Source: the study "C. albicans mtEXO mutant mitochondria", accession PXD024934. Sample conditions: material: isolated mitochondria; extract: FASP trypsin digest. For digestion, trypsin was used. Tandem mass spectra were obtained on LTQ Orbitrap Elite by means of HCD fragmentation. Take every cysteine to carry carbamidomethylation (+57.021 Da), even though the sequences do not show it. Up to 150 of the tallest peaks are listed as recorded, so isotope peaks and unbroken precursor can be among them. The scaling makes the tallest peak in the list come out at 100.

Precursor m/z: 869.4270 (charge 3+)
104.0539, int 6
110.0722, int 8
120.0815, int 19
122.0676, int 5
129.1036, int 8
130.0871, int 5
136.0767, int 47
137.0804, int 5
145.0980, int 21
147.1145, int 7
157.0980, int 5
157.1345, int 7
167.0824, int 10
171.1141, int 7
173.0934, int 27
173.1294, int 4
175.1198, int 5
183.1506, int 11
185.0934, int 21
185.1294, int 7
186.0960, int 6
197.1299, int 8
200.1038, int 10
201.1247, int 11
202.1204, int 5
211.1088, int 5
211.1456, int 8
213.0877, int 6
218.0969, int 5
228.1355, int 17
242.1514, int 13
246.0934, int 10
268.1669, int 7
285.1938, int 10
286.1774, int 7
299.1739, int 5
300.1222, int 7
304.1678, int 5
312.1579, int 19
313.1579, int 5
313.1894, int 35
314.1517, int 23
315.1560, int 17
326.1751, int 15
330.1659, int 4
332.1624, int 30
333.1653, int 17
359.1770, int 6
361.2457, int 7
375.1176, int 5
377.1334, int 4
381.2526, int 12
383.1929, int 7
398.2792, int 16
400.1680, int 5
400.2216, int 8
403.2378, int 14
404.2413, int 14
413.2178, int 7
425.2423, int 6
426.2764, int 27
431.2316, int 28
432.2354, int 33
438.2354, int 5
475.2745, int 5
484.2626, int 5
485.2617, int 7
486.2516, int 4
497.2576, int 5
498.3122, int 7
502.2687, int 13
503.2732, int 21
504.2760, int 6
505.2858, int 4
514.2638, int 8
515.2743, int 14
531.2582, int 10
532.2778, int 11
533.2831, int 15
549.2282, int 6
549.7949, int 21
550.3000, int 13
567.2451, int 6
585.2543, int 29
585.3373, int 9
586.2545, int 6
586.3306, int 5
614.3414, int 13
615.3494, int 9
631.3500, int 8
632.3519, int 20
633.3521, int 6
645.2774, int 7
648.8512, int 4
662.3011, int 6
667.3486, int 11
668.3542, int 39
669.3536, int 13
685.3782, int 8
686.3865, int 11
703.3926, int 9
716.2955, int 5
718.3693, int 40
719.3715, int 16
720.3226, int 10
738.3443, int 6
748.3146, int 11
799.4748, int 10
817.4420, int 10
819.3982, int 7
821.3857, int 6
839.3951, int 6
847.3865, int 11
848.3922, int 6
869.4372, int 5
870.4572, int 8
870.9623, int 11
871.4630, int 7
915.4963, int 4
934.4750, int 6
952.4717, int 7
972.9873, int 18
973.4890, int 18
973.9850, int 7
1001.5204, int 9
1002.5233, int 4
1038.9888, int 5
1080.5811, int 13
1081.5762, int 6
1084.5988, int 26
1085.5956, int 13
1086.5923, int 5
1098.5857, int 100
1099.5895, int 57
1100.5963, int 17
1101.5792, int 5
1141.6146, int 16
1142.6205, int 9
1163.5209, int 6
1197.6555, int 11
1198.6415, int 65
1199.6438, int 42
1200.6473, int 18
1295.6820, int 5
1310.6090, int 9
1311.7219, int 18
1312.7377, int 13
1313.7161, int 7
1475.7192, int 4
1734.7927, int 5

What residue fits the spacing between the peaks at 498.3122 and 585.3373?
The gap amounts to 87.0251; the matching residue is serine (S) at residue mass 87.0320.

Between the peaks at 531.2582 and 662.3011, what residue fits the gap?
Subtraction gives 131.0429, which matches the residue mass of methionine (M) (131.0405).

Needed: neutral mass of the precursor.
First m/z − 1.00728, then × 3: 2605.259 Da.

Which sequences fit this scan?
* TALNMMPLDGSDYVPSDITSHTLK: 99%

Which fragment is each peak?
- immonium M, 104.0539
- immonium H, 110.0722
- y1-H2O, 129.1036
- y1-NH3, 130.0871
- immonium Y, 136.0767
- immonium Y+i, 137.0804
- a2, 145.0980
- y1, 147.1145
- b2, 173.0934
- b3-H2O, 268.1669
- b3, 286.1774
- internal ALN, 299.1739
- internal PSD, 300.1222
- internal DIT-H2O, 312.1579
- internal DIT-H2O+i, 313.1579
- internal PLD, 326.1751
- internal DIT, 330.1659
- internal LNM, 359.1770
- y3, 361.2457
- internal DGSD, 375.1176
- internal NMM, 377.1334
- b4-NH3, 383.1929
- b4, 400.2216
- y4, 498.3122
- b5, 531.2582
- y10²⁺, 549.7949
- y10²⁺+i, 550.3000
- internal PLDGSD, 585.2543
- y5, 585.3373
- internal PLDGSD+i, 586.2545
- b6-NH3, 645.2774
- b6, 662.3011
- y6, 686.3865
- y7, 799.4748
- y18²⁺, 972.9873
- y18²⁺+i, 973.4890
- y18²⁺+2i, 973.9850
- y9, 1001.5204
- y9+i, 1002.5233
- y10-H2O, 1080.5811
- y10-H2O+i, 1081.5762
- y10, 1098.5857
- y10+i, 1099.5895
- y10+2i, 1100.5963
- y11, 1197.6555

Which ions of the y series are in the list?
y1, y3, y4, y5, y6, y7, y9, y10, y11 and y18.

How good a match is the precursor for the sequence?
The error is +7.2 ppm, given a calculated m/z of 869.4207.

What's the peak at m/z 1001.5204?
The ion at m/z 1001.5204 is y9, corresponding to the last 9 residues (SDITSHTLK), charge 1+.